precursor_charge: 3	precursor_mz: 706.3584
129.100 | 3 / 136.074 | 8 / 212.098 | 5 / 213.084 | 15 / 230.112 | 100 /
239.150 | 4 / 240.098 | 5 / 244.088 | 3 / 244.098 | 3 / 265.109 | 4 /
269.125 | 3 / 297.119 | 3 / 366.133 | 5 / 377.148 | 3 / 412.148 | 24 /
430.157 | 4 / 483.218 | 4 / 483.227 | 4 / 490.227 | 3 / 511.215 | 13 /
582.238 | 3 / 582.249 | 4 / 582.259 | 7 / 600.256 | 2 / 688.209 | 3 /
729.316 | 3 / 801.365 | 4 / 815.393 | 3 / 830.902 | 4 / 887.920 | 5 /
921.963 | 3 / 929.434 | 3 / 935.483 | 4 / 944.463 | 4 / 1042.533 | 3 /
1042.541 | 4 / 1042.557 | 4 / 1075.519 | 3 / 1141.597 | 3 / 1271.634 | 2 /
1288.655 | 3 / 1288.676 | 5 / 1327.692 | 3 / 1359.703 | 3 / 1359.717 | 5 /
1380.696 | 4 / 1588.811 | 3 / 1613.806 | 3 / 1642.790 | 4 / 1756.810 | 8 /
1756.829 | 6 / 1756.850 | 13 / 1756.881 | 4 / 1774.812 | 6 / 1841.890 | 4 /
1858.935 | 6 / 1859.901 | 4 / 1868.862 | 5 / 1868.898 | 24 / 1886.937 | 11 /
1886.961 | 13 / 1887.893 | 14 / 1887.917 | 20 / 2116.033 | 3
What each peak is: y2 = 230.112; y11 = 1271.634; y14 = 1588.811; y17 = 1859.901; b5 = 430.157; b7 = 600.256; b16^2 = 830.902; b17 = 1774.812; b17^2 = 887.920; b18 = 1887.917; b18^2 = 944.463; y2-H2O = 212.098; y2-NH3 = 213.084; y7-NH3 = 801.365; y17-H2O = 1841.890; y17-NH3^2 = 921.963; b3-H2O = 240.098; b4-H2O = 297.119; b5-H2O = 412.148; b6-H2O = 511.215; b7-H2O = 582.249; b8-H2O = 729.316; b14-H2O = 1380.696; b16-H2O = 1642.790; b17-H2O = 1756.829; internal AGD = 244.088; internal FDN = 377.148; internal FDNL = 490.227
Shortlist:
1) EGAGDVAFVKHSTVFDNLPN - probable
Modified residues: none
Calculated mass: 2116.0225 Da
Matched intensity: 57%
Cleavages seen: 8 of 19
Protein: Serotransferrin (TF, Q29443)
Neutral mass: 2116.053 Da
Residues whose order the peaks leave open: E1-A3, G4-D5, F8-V9, K10-D16, P19-N20

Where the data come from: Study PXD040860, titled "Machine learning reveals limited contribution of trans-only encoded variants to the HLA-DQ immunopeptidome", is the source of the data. Sample species: Homo sapiens. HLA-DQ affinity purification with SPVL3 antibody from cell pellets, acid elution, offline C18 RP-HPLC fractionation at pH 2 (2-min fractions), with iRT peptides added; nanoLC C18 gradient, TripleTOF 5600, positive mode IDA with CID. The sample: run type: fraction series; strain: IHW09061; material: HLA-homozygous B lymphoblastoid cells; medium: RPMI with 15% fetal bovine serum and sodium pyruvate; extract: HLA-DQ-bound peptides (SPVL3 antibody affinity eluate); fraction: RP-HPLC fraction 22. No digest: the peptides were measured without adding a protease. The peptides were measured on TripleTOF 5600.